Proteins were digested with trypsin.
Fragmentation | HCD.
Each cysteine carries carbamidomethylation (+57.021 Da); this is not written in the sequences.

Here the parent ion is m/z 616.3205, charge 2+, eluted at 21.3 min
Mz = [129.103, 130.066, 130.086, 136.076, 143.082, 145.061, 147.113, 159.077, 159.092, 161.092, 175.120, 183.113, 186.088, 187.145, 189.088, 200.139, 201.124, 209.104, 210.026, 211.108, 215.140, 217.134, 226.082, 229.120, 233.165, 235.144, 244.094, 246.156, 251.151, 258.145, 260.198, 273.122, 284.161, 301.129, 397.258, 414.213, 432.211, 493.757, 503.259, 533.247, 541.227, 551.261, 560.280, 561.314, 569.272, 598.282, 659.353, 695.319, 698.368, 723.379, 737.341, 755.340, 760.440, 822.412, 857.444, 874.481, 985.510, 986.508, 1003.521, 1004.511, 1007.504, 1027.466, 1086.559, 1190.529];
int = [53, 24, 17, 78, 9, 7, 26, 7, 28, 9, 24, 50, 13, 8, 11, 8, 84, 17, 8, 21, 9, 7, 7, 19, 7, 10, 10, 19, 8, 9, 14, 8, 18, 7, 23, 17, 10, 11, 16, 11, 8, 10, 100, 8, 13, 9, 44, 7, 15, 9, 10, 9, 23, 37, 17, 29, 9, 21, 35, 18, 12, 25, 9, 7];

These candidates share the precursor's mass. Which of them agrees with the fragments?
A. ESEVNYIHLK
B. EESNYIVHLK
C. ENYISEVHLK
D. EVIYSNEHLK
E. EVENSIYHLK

E
The b and y ions that match come to 3 for A, 3 for B, 4 for C, 5 for D and 7 for E.

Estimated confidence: 99%
Fragment annotation: [(129.103, "y1-H2O"), (130.086, "y1-NH3"), (136.076, "immonium Y"), (147.113, "y1"), (201.124, "a2"), (211.108, "b2-H2O"), (229.120, "b2"), (260.198, "y2"), (397.258, "y3"), (414.213, "internal IYH"), (493.757, "y8-NH3^2"), (541.227, "b5-H2O"), (760.440, "y6"), (857.444, "y7-NH3"), (874.481, "y7"), (985.510, "y8-H2O"), (986.508, "y8-NH3"), (1003.521, "y8")]